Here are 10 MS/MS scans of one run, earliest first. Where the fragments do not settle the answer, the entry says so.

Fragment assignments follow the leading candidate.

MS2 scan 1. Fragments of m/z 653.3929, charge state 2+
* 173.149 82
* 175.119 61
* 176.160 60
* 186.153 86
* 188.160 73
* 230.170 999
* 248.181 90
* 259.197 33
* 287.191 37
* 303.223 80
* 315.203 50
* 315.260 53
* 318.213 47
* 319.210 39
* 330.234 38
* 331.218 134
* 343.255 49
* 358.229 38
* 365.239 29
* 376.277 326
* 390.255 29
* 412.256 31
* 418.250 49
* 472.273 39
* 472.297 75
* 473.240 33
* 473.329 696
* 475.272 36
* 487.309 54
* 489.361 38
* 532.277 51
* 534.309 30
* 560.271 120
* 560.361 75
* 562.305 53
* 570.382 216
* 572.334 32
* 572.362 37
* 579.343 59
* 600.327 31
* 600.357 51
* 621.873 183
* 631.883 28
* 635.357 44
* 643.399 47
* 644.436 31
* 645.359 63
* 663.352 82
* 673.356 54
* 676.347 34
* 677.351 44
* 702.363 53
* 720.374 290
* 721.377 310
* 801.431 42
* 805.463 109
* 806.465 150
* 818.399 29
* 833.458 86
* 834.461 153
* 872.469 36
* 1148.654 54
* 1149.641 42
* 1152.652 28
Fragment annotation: y1 +K(tmt) 376.277, y2 +P 473.329, y3 +S 560.361, b1 +(tmt)-G 287.191, b3 +TS 475.272, b4 +S 562.305, b7 +ALS 833.458, a1 259.197, a4 534.309, a7 805.463, intact tag 230.170
Candidate: (tmt)-GTSSALSPK(tmt) (prob. 75%)

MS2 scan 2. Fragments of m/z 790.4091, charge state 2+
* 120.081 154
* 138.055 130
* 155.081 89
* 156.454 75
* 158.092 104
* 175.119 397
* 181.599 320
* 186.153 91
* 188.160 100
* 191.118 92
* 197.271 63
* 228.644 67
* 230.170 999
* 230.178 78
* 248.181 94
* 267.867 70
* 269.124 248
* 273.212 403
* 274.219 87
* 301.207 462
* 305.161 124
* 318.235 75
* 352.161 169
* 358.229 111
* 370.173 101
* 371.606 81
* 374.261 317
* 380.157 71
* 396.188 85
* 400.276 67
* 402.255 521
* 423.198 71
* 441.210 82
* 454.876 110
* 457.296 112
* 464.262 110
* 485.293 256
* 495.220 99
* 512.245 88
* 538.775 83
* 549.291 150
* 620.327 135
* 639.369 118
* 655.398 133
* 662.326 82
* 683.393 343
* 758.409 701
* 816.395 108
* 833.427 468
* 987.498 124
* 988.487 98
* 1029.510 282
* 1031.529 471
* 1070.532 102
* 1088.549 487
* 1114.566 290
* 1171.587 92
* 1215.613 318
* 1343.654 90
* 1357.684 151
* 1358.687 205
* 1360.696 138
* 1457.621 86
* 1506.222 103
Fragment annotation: y1 +R 175.119, y4 +AAF 464.262, y8 833.427, y10 +PT 1031.529, b1 +(tmt)-A 301.207, b2 +T 402.255, b3 +M(ox) 549.291, y1-NH3 158.092, y2-NH3 305.161, y6-NH3 662.326, y8-NH3 816.395, y11-CH4SO 1114.566, y12-CH4SO 1215.613, b3-CH4SO 485.293, b5-CH4SO 683.393, a1 273.212, a2 374.261, precursor-CH4SO²⁺ 758.409, PGN internal 269.124, TPGN internal 370.173, PGNTA internal 441.210, PGNTAA internal 512.245, imm. F 120.081, intact tag 230.170
Candidate: (tmt)-ATM(ox)PTPGNTAAFR (prob. 99%)
Formula: C65[13C]4H111N18[15N]O21S
Calculated mass: 1578.8027 Da
Precursor mass error: +0.6 ppm
Explained intensity: 60%
Backbone bonds with an ion: 6 of 12
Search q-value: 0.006

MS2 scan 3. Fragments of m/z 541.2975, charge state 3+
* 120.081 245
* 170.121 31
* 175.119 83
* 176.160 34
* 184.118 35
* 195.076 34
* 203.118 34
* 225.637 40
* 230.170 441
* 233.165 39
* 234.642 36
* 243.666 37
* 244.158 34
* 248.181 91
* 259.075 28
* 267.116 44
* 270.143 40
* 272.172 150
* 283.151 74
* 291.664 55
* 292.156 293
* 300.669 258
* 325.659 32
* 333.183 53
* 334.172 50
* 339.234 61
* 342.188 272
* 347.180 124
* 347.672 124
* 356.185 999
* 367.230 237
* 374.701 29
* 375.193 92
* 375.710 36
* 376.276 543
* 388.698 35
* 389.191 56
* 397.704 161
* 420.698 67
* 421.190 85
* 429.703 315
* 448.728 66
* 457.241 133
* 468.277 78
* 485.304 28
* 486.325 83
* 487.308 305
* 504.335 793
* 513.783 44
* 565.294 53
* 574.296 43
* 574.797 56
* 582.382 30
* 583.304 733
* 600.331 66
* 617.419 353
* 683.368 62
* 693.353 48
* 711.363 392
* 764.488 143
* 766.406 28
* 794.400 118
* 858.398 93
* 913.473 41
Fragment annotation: y1 +K(tmt) 376.276, y2 +Q 504.335, y3 +L 617.419, y4 +F 764.488, b1 +(tmt)-H 367.230, b1²⁺ 184.118, b2 +T 468.277, b2²⁺ 234.642, b3 +D 583.304, b3²⁺ 292.156, b4 +Q 711.363, b4²⁺ 356.185, b5 +M(ox) 858.398, b5²⁺ 429.703, y2-H2O 486.325, y2-NH3 487.308, y2-NH3²⁺ 244.158, b2-H2O²⁺ 225.637, b3-H2O 565.294, b3-H2O²⁺ 283.151, b4-H2O 693.353, b4-H2O²⁺ 347.180, b4-NH3²⁺ 347.672, b5-CH4SO 794.400, b5-H2O²⁺ 420.698, b5-NH3²⁺ 421.190, a1 339.234, a4 683.368, imm. F 120.081, intact tag 230.170
Candidate: (tmt)-HTDQM(ox)FLQK(tmt) (prob. 99%)
Formula: C66[13C]8H118N16[15N]2O20S
Calculated mass: 1620.8700 Da
Precursor mass error: +0.4 ppm
Explained intensity: 75%
Backbone bonds with an ion: 8 of 8
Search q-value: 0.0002

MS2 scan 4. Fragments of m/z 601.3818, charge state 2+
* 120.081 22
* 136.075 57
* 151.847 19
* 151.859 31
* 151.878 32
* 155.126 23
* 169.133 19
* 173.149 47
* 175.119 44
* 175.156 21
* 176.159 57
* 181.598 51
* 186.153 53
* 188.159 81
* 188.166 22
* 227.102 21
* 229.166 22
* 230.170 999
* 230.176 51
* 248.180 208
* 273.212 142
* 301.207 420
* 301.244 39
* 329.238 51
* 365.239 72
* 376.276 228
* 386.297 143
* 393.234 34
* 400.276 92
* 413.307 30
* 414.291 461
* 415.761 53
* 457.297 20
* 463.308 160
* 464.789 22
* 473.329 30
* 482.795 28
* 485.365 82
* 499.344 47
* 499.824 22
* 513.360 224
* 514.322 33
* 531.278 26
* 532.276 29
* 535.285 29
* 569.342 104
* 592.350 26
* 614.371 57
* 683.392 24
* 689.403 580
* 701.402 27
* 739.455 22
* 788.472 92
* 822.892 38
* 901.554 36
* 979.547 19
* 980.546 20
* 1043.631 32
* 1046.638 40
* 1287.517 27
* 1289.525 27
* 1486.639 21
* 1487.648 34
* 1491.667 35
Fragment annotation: y1 +K(tmt) 376.276, y2 +S 463.308, y3 +E 592.350, y4 +P 689.403, y5 +V 788.472, y6 +I 901.554, b1 +(tmt)-A 301.207, b2 +I 414.291, b3 +V 513.360, b5 +PE 739.455, a1 273.212, a2 386.297, a3 485.365, PE internal 227.102, intact tag 230.170
Candidate: (tmt)-AIVPESK(tmt) (prob. 85%)
Formula: C49[13C]8H98N10[15N]2O15
Calculated mass: 1200.7484 Da
Precursor mass error: +0.6 ppm
Explained intensity: 64%
Backbone bonds with an ion: 6 of 6
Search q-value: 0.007

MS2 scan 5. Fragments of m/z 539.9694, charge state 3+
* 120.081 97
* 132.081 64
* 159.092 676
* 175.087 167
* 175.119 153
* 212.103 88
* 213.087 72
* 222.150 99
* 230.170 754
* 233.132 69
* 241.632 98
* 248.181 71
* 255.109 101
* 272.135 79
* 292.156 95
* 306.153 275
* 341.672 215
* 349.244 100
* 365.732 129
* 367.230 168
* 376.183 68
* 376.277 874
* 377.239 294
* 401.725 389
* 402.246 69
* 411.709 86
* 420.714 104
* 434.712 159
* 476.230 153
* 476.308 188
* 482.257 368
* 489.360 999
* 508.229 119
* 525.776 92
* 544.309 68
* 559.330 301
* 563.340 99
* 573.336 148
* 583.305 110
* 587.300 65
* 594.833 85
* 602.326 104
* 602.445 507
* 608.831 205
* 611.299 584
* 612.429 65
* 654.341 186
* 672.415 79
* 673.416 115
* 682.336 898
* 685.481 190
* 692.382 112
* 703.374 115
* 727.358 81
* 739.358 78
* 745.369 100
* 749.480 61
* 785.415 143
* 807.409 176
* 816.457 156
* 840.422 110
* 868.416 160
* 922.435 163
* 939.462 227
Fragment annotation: y1 +R 175.119, y3 +LN 402.246, y5 +AE 602.326, y6 +T 703.374, y7 +L 816.457, b2²⁺ +(tmt)-GR 222.150, b5²⁺ +FPD 401.725, b8²⁺ +LTA 544.309, b9²⁺ +E 608.831, y2-NH3 272.135, b3-NH3 573.336, b5-NH3 785.415, imm. F 120.081, intact tag 230.170
Candidate: (tmt)-GRFPDLTAELNR (prob. 90%)
Formula: C68[13C]4H117N20[15N]O21
Calculated mass: 1616.8837 Da
Precursor mass error: +1.6 ppm
Explained intensity: 20%
Backbone bonds with an ion: 7 of 11
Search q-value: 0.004
Looks chimeric with: (tmt)-HDEAWM(ox)ILK(tmt) (3+, m/z 539.63): y1 376.277, b2 482.257, y2 489.360, y3 602.445, b3 611.299, b4 682.336, y4 749.480, b5 868.416

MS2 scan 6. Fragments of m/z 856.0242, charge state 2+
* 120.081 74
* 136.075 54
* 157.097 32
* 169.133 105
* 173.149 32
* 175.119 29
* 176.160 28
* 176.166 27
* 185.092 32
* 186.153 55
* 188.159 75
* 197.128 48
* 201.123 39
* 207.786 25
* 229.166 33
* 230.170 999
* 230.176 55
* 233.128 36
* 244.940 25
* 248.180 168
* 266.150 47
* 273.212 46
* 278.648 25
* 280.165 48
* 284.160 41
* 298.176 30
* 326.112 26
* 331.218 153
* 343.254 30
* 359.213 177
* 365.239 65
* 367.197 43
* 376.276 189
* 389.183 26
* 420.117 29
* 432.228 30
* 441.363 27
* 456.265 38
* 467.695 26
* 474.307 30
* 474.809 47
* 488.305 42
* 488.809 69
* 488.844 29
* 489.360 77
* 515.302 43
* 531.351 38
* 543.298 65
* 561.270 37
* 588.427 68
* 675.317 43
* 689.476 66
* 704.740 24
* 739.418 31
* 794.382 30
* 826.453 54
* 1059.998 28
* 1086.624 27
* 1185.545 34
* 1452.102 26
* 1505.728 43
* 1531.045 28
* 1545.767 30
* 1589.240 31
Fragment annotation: y1 +K(tmt) 376.276, y2 +L 489.360, y3 +V 588.427, y4 +T 689.476, b1 +(tmt)-E 359.213, b2 +P 456.265, b3 +S 543.298, b5 +PV 739.418, b6 +S 826.453, a1 331.218, a3 515.302, SPV-H2O internal 266.150, PVT-H2O internal 280.165, SPV internal 284.160, PVT internal 298.176, intact tag 230.170
Candidate: (tmt)-EPSPVSPVTVLK(tmt) (prob. 99%)
Formula: C73[13C]8H137N15[15N]2O22
Calculated mass: 1710.0333 Da
Precursor mass error: +0.3 ppm
Explained intensity: 52%
Backbone bonds with an ion: 9 of 11
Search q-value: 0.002

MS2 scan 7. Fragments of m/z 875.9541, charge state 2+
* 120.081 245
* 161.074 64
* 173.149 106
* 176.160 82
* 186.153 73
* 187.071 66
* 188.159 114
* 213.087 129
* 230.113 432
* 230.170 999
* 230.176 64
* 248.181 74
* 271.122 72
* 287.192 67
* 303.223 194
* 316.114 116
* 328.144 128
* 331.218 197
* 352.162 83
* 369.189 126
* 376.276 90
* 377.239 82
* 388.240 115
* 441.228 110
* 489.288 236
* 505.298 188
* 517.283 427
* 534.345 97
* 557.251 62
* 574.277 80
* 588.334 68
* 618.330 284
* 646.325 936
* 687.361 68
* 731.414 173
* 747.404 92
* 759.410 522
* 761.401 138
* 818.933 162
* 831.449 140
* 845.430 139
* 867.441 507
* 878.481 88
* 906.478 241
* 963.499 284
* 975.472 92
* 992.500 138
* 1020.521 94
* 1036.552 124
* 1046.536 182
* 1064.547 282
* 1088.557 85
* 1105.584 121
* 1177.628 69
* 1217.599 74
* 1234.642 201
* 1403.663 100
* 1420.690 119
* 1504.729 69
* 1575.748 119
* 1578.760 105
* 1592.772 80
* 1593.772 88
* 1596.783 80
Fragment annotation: y1 +K(tmt) 376.276, y8 1105.584, b2 +(tmt)-SA 388.240, b3 +E 517.283, b4 +E 646.325, y8-NH3 1088.557, y9-NH3 1217.599, a3 489.288, a4 618.330, precursor-NH3²⁺ 867.441, imm. F 120.081, intact tag 230.170
Candidate: (tmt)-SAEEAAFSSEHK(tmt) (prob. 55%)

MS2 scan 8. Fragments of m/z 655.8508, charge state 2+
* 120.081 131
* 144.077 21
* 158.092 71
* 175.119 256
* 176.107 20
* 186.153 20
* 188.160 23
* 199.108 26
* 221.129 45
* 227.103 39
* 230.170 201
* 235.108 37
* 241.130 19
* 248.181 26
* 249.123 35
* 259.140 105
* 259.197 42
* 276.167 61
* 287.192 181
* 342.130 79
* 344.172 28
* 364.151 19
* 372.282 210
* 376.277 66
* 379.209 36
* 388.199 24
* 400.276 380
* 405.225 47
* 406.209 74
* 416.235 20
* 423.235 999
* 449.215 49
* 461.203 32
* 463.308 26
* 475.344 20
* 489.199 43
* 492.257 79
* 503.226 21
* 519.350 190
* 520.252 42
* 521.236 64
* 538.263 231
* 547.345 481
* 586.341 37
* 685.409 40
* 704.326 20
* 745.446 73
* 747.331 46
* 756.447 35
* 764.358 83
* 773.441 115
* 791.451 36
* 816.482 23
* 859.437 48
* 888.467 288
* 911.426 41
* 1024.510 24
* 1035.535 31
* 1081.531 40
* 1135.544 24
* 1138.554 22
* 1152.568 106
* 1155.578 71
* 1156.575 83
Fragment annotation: y1 +R 175.119, y2 +T 276.167, y3 +F 423.235, y4 +D 538.263, b2 +(tmt)-AD 416.235, b5 +IMI 773.441, b6 +D 888.467, b7 +F 1035.535, y1-NH3 158.092, y2-NH3 259.140, y3-H2O 405.225, y3-NH3 406.209, y4-H2O 520.252, y4-NH3 521.236, a5 745.446, FT-CO internal 221.129, FT internal 249.123, DFT internal 364.151, imm. F 120.081, intact tag 230.170
Candidate: (tmt)-ADIMIDFTR (prob. 60%)

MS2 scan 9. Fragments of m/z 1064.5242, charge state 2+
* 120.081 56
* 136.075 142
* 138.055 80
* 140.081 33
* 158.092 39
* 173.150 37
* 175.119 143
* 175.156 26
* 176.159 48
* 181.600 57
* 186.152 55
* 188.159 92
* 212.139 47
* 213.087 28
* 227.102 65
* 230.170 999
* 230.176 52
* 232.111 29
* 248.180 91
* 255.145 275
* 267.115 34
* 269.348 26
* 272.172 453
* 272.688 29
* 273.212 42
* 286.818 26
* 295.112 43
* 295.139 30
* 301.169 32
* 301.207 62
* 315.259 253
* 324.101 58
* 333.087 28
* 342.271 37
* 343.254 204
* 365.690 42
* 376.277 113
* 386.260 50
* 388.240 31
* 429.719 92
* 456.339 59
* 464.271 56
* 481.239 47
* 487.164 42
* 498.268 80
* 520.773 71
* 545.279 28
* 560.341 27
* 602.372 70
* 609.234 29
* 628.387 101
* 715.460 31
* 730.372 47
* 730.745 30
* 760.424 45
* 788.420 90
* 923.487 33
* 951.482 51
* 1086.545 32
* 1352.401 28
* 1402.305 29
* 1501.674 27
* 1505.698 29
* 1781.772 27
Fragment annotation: y1 +R 175.119, y2 +P 272.172, y4 +PE 498.268, b1 +(tmt)-I 343.254, b2 +L 456.339, b4 +GD 628.387, b5 +C(cam) 788.420, b6 +Y 951.482, y1-NH3 158.092, y2-NH3 255.145, y4-NH3 481.239, a1 315.259, a5 760.424, a6 923.487, GDC(cam) internal 333.087, C(cam)YY internal 487.164, imm. Y 136.075, intact tag 230.170
Candidate: (tmt)-ILGDC(cam)YYC(cam)VSGLPEPR (prob. 95%)
Formula: C91[13C]4H147N22[15N]O28S2
Calculated mass: 2127.0332 Da
Precursor mass error: +0.3 ppm
Explained intensity: 59%
Backbone bonds with an ion: 8 of 15
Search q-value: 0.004

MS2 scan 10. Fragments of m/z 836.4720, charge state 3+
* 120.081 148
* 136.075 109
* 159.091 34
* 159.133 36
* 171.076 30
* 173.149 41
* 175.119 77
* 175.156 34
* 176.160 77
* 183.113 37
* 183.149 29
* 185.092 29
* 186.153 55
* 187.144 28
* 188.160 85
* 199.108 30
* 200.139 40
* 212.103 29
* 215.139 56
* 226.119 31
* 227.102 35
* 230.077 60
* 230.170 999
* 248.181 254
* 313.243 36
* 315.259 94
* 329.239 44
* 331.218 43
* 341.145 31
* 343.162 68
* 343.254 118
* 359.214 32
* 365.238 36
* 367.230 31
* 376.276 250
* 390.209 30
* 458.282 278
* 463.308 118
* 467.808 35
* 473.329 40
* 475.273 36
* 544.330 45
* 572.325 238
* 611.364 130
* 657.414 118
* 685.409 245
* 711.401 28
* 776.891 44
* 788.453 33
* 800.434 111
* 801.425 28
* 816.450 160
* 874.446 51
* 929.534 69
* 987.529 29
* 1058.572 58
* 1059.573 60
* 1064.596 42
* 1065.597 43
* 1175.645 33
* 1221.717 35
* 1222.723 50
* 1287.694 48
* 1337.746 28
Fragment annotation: y1 +K(tmt) 376.276, y2 +S 463.308, y4²⁺ +NK(tmt) 467.808, y7 +GTE 1221.717, y7²⁺ 611.364, b1 +(tmt)-L 343.254, b2 +D 458.282, b3 +N 572.325, b4 +L 685.409, b5 +M 816.450, b6 +L 929.534, b7 +E 1058.572, a1 315.259, a3 544.330, a4 657.414, a5 788.453, DNL internal 343.162, intact tag 230.170, b7+i 1059.573, y7+i 1222.723
Candidate: (tmt)-LDNLMLELDGTENK(tmt)SK(tmt) (prob. 99%)
Formula: C100[13C]12H190N23[15N]3O35S
Calculated mass: 2506.3921 Da
Precursor mass error: +0.8 ppm
Explained intensity: 59%
Backbone bonds with an ion: 11 of 15
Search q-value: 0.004

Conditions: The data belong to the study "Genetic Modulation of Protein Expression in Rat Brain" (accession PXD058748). Sample from Rattus norvegicus. Conditions of this sample: material: whole brain. Protein digestion was performed with trypsin. Acquisition: HCD on Orbitrap Fusion.